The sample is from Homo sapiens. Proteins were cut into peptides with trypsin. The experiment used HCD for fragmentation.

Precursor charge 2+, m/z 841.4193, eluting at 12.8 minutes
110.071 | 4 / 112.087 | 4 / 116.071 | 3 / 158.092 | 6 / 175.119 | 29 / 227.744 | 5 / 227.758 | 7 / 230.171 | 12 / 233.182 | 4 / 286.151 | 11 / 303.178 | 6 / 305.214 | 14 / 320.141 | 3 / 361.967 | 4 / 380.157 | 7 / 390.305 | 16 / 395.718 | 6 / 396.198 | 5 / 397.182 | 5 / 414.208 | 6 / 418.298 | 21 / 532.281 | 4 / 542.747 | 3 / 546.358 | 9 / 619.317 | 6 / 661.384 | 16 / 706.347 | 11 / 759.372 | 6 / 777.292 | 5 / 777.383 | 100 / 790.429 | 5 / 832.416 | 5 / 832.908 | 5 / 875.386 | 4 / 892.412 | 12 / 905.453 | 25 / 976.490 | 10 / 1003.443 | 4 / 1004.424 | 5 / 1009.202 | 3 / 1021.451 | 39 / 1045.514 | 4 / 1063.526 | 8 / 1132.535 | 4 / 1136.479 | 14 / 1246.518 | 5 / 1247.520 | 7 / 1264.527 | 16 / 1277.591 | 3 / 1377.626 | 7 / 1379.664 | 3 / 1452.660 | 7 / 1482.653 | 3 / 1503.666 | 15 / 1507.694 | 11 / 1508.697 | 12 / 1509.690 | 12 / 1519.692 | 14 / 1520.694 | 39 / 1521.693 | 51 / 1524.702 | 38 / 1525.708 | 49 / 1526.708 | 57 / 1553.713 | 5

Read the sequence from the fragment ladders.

Precursor m/z 841.4193 at 2+ works out to 1680.824 Da neutral mass.

y series, reading in from the C-terminus, initial value water plus a proton (19.018):
y1 175.119: +156.101 = R
y2 303.178: +128.059 = Q
y4 532.281: +229.103 = a gap that could be Q + T
y5 619.317: +87.036 = S
y6 706.347: +87.030 = S
y7 777.383: +71.036 = A
y8 892.412: +115.029 = D
y9 1021.451: +129.039 = E
y10 1136.479: +115.028 = D
y11 1264.527: +128.048 = Q
Last y ion to whole peptide (MH+): 417.30 = L/I with the terminal +304.21

b ladder as read from the N-terminus, with a proton (1.007) as the base:
b1 418.298: +417.291 = L/I with the terminal +304.21
b2 546.358: +128.060 = Q
b3 661.384: +115.026 = D
b4 790.429: +129.045 = E
b5 905.453: +115.024 = D
b6 976.490: +71.037 = A
b7 1063.526: +87.036 = S
b 1379.664: +316.138 = a gap that could be C(+57.02) + R
From the last b ion up to MH+ less water: 284.16 = a gap that could be Q + R

Sequence with mass gaps: [TMTpro]-LQDEDASS[229.103 Da]QR. Any L could be I.

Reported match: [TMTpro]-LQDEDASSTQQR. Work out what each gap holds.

229.103 = TQ (calculated 229.106)
Whole peptide: calculated 1680.824 Da, measured 1680.824.

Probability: 0.99
Fragment assignments: y(1) +R at 175.119; y(2) +Q at 303.178; y(4) +TQ at 532.281; y(5) +S at 619.317; y(6) +S at 706.347; y(7) +A at 777.383; y(8) +D at 892.412; y(9) +E at 1021.451; y(10) +D at 1136.479; y(11) +Q at 1264.527; b(1) +[TMTpro]-L at 418.298; b(2) +Q at 546.358; b(3) +D at 661.384; b(4) +E at 790.429; b(5) +D at 905.453; b(6) +A at 976.490; b(7) +S at 1063.526; b(10) +STQ at 1379.664; y(1)-NH3 at 158.092; y(2)-NH3 at 286.151; y(3)-NH3 at 414.208; y(7)-H2O at 759.372; y(8)-NH3 at 875.386; y(9)-H2O at 1003.443; y(9)-NH3 at 1004.424; y(11)-H2O at 1246.518; y(11)-NH3 at 1247.520; b(7)-H2O at 1045.514; b(8)-H2O at 1132.535; a(1) at 390.305; precursor-H2O^2+ at 832.416; precursor-NH3^2+ at 832.908; Imm-R-NH3 at 112.087; whole tag at 305.214